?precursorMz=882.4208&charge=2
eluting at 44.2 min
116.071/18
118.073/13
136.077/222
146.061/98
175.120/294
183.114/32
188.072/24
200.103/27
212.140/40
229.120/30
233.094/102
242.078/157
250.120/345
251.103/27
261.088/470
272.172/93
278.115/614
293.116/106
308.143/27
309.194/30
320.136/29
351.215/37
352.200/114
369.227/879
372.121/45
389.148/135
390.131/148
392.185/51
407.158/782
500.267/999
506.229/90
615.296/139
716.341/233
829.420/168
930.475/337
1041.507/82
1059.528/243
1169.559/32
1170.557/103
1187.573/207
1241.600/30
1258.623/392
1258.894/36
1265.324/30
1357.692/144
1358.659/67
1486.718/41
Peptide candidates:
  NYEVAQETLTDMPPR (confidence 0.99)
Calculated monoisotopic mass: 1762.8196 Da | Explained intensity: 91% | Protein match: Intraflagellar transport protein 70A (IFT70A, Q86WT1) | Neutral mass: 1762.827 Da | Order not fixed by the main ion series: N1-Y2
Assignments:
116.071/18 = ?
118.073/13 = ?
136.077/222 = immonium Y
146.061/98 = ?
175.120/294 = y1
183.114/32 = ?
188.072/24 = ?
200.103/27 = internal AQ
212.140/40 = ?
229.120/30 = internal EV
233.094/102 = ?
242.078/157 = ?
250.120/345 = a2
251.103/27 = ?
261.088/470 = b2-NH3
272.172/93 = y2
278.115/614 = b2
293.116/106 = internal YE
308.143/27 = ?
309.194/30 = ?
320.136/29 = ?
351.215/37 = y3-H2O
352.200/114 = y3-NH3
369.227/879 = y3
372.121/45 = ?
389.148/135 = b3-H2O
390.131/148 = b3-NH3
392.185/51 = internal YEV
407.158/782 = b3
500.267/999 = y4
506.229/90 = b4
615.296/139 = y5
716.341/233 = y6
829.420/168 = y7
930.475/337 = y8
1041.507/82 = y9-H2O
1059.528/243 = y9
1169.559/32 = y10-H2O
1170.557/103 = y10-NH3
1187.573/207 = y10
1241.600/30 = y11-NH3
1258.623/392 = y11
1258.894/36 = ?
1265.324/30 = ?
1357.692/144 = y12
1358.659/67 = ?
1486.718/41 = y13

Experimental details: The sample analysed here came from Homo sapiens. The peptides result from digestion with trypsin. Precursors were fragmented using HCD.